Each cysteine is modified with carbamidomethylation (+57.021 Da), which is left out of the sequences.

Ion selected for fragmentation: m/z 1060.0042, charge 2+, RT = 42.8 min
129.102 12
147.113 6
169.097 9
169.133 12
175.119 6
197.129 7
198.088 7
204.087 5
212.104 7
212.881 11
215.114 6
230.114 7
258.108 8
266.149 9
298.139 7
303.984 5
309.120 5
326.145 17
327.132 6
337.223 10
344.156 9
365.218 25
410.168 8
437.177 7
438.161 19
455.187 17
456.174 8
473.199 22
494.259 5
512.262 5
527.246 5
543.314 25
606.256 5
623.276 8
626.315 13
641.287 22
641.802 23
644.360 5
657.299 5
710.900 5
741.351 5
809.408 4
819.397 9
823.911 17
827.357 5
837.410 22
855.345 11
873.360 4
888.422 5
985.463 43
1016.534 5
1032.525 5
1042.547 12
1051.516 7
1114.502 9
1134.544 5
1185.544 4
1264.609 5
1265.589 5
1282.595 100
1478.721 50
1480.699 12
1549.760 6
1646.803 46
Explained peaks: y1 147.113, y5 626.315, y6 741.351, y7 888.422, y8 985.463, y9 1114.502, y10 1185.544, y11 1282.595, y11++ 641.802, y13 1478.721, y14 1549.760, y15 1646.803, y15++ 823.911, b4 344.156, b5 473.199, b7 641.287, b9 837.410, b12 1134.544, y1-H2O 129.102, y4-H2O 494.259, y11-NH3 1265.589, b3-H2O 198.088, b4-H2O 326.145, b4-NH3 327.132, b5-H2O 455.187, b5-NH3 456.174, b7-H2O 623.276, b9-H2O 819.397, PA internal 169.097, PV-CO internal 169.133, PV internal 197.129, TQ-H2O internal 212.104, TQ internal 230.114, QE internal 258.108, PAP internal 266.149, EPA internal 298.139, PAPV internal 365.218
Ranking:
1. GGTQEPAPVPAEPFDNTTYK: almost certain
Intensity explained: 74%
Backbone bonds with an ion: 12 of 19
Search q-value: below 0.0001
Protein match: Isoform 2 of NADH dehydrogenase [ubiquinone] flavoprotein 3, mitochondrial (NDUFV3, P56181-2)
Organism: Homo sapiens
Residues the ladder does not order: G1-Q4, P8-V9, N16-Y19

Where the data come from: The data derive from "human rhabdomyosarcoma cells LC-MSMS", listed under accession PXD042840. Sample: Homo sapiens. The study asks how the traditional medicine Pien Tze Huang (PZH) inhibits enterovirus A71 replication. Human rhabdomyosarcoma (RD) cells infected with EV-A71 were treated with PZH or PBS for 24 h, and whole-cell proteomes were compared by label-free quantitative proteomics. Sample conditions: run type: blank. The digestion used trypsin. Setup: Q Exactive HF, HCD.